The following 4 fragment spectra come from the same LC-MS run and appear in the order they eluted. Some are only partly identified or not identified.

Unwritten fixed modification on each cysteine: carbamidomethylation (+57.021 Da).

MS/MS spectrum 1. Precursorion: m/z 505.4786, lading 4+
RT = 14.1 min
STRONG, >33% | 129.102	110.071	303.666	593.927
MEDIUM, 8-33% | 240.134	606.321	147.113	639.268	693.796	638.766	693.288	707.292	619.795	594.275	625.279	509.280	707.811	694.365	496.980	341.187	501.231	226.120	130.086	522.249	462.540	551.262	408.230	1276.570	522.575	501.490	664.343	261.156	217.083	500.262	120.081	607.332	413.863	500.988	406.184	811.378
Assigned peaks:
y1+	147.113
y2+	261.156
y3+	408.230
y4+	509.280
y5+	606.321
y5++	303.666
y9++	551.262
y15+++	593.927
b2+	240.134
b3+	341.187
b11++	638.766
b12++	707.292
y1-H2O+	129.102
y1-NH3+	130.086
precursor-NH3++++	501.231
int(TD)	217.083
immonium H	110.071
immonium F	120.081
b11++ isotope	639.268
First choice: (pyro)-QKTDTSHHDQDHPTFNK
Match confidence: high, 99%
Other possibilities: none
Theoretical neutral mass: 2017.8878 Da; Taxon: Homo sapiens; Order not fixed by the main ion series: Q1-K2, D4-H8, D9-D11

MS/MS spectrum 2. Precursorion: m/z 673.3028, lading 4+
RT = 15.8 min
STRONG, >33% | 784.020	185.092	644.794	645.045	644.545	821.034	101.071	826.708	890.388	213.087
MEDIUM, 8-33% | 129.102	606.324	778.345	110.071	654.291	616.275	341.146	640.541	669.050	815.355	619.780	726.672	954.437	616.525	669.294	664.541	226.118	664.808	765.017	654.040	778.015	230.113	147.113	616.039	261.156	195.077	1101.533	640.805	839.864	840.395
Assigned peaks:
y1+	147.113
y2+	261.156
y5+	606.324
y10++	619.780
y14++	839.864
y15++	890.388
y16++	954.437
y19+++	726.672
y20+++	765.017
y21+++	784.020
y22+++	826.708
y23++++	644.545
b2+	213.087
b3+	341.146
y1-H2O+	129.102
y7-H2O+	840.395
b2-H2O+	195.077
a2+	185.092
precursor-NH3++++	669.050
int(PQ)	226.118
immonium Q	101.071
immonium H	110.071
y23++++ isotope	644.794
y23++++ 2nd isotope	645.045
First choice: DPQGDAAQKTDTSHHDQDHPTFNK
Match confidence: fairly high, 90%
Other possibilities: none
Theoretical neutral mass: 2689.1753 Da; Taxon: Homo sapiens; Order not fixed by the main ion series: A6-Q8, D11-H14, H15-H19, P20-F22

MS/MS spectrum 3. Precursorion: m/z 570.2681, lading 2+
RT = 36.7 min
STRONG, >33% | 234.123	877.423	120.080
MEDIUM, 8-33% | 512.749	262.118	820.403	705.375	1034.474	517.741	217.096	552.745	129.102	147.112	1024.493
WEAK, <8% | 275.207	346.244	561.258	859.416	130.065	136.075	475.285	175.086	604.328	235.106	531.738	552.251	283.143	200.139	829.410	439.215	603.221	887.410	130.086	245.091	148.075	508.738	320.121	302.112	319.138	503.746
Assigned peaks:
y1+	147.112
y2+	275.207
y3+	346.244
y4+	475.285
y5+	604.328
y6+	705.375
y7+	820.403
y8+	877.423
y8++	439.215
y9+	1024.493
y9++	512.749
b2+	262.118
b3+	319.138
y1-H2O+	129.102
y1-NH3+	130.086
y8-H2O+	859.416
y9-H2O++	503.746
b2-NH3+	245.091
b3-NH3+	302.112
a2+	234.123
precursor-NH3++	561.258
int(AK)	200.139
int(FGD)	320.121
immonium F	120.080
First choice: NFGDTEEAKK isolated at M+1
Match confidence: fairly high, 90%
Other possibilities: none
Theoretical neutral mass: 1137.5302 Da; Taxon: Homo sapiens; Order not fixed by the main ion series: none

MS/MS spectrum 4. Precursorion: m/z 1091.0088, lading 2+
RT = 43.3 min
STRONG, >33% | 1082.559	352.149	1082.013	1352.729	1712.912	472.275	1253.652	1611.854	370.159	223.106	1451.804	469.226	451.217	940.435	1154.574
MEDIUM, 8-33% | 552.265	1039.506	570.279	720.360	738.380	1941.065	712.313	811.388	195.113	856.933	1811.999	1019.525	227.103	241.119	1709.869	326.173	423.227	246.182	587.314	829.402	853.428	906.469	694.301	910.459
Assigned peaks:
b2+	241.119
b3+	370.159
b4+	469.226
b5+	570.279
b2-H2O+	223.106
b3-H2O+	352.149
b4-H2O+	451.217
b5-H2O+	552.265
precursor-H2O++	1082.013
int(PEV)	326.173
First choice: (ac)-TPEVTCVVVDVSHEDPEVQ
Match confidence: low, 60%
Other possibilities: none

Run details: Taxon: Homo sapiens. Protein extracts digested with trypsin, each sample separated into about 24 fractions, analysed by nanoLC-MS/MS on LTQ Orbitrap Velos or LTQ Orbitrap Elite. The method of fragmentation was HCD.